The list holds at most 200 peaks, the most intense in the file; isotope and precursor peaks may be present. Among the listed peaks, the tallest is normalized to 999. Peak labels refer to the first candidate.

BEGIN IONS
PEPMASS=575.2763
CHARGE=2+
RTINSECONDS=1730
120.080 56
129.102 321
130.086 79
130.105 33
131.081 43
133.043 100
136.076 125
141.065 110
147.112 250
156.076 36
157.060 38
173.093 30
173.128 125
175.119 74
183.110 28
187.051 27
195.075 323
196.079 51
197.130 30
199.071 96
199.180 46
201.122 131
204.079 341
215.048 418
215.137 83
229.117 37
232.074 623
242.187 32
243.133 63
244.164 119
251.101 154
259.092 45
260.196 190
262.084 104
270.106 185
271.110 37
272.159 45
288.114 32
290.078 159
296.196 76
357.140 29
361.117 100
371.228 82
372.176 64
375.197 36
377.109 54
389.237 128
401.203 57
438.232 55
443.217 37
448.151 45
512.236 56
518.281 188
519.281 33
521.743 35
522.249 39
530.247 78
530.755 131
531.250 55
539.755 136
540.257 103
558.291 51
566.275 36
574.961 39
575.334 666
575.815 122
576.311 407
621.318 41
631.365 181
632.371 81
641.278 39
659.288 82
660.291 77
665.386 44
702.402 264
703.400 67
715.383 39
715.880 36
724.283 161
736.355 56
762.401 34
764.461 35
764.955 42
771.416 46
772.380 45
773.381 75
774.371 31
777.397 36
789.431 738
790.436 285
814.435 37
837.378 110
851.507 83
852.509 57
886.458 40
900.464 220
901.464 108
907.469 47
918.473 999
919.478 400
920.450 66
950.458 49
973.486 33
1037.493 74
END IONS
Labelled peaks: 147.112 = y1 +K, 260.196 = y2 +L, 389.237 = y3 +E, 518.281 = y4 +E, 631.365 = y5 +L, 702.402 = y6 +A, 789.431 = y7 +S, 918.473 = y8 +E, 539.755 = y9^2 +C[Carbamidomethyl], 232.074 = b2 +AC[Carbamidomethyl], 361.117 = b3 +E, 448.151 = b4 +S, 129.102 = y1-H2O, 130.086 = y1-NH3, 242.187 = y2-H2O, 371.228 = y3-H2O, 771.416 = y7-H2O, 900.464 = y8-H2O, 530.755 = y9-H2O^2, 204.079 = a2, 566.275 = p-H2O^2, 215.137 = int. LE-CO, 243.133 = int. LE, 259.092 = int. EE, 262.084 = int. C[Carbamidomethyl]E-CO, 272.159 = int. SAL, 290.078 = int. C[Carbamidomethyl]E, 372.176 = int. LEE, 377.109 = int. C[Carbamidomethyl]ES, 401.203 = int. ESAL, 133.043 = Imm-C(cam), 130.105 = y1-H2O M+1, 519.281 = y4 M+1, 540.257 = y9^2 M+1, 632.371 = y5 M+1, 703.400 = y6 M+1, 790.436 = y7 M+1, 901.464 = y8-H2O M+1, 919.478 = y8 M+1
Possible identities:
1. AC[Carbamidomethyl]ESALEELK - confident
Formula: C47H80N12O19S
Monoisotopic mass: 1148.5383 Da
Precursor error: -0.3 ppm
Explained intensity: 56%
Backbone bonds with an ion: 9 of 9
Source protein: SEC7 domain-containing protein (agef-1, G5EFH7)
Species: Caenorhabditis elegans
Precursor neutral mass: 1148.538 Da

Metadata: This sample is of Caenorhabditis elegans origin. Experimental condition: material: embryos; treatment: heat stress (26 °C); extract: GFP-Trap immunoprecipitation. Proteins were proteolysed with trypsin. For these measurements the instrument was Orbitrap Exploris 480 and fragmentation was done by HCD.